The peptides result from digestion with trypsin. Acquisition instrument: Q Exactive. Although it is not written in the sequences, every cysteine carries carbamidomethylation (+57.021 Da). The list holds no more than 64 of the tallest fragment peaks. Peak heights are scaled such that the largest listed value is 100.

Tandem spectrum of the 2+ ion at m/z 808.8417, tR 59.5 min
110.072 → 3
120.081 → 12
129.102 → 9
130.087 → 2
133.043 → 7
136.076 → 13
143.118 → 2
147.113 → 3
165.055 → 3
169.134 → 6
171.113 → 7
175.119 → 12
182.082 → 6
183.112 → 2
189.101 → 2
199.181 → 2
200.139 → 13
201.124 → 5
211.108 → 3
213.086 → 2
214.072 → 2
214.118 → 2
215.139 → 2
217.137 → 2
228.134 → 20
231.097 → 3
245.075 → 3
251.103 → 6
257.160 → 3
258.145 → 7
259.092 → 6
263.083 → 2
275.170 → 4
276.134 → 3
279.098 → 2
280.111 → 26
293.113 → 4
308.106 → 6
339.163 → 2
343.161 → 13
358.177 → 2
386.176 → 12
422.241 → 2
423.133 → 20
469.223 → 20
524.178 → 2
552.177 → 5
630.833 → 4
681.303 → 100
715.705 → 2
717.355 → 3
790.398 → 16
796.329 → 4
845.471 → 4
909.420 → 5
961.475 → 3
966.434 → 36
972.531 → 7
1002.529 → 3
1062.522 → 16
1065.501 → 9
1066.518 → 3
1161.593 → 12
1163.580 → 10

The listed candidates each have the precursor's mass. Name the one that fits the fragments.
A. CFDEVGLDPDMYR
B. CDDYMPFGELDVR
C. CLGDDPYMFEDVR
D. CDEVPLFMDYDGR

A
b and y ions with a match: 10 for A, 1 for B, 1 for C and 1 for D.

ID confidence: 0.99
Fragment assignments: {"y1": 175.119, "y3": 469.223, "y5": 681.303, "y6": 796.329, "y7": 909.420, "y8": 966.434, "y9": 1065.501, "b2": 308.106, "b3": 423.133, "b4": 552.177, "a1": 133.043, "a2": 280.111, "a4": 524.178, "internal-GL-CO": 143.118, "internal-GL": 171.113, "internal-DP": 213.086, "internal-DE": 245.075, "immonium F": 120.081, "immonium Y": 136.076}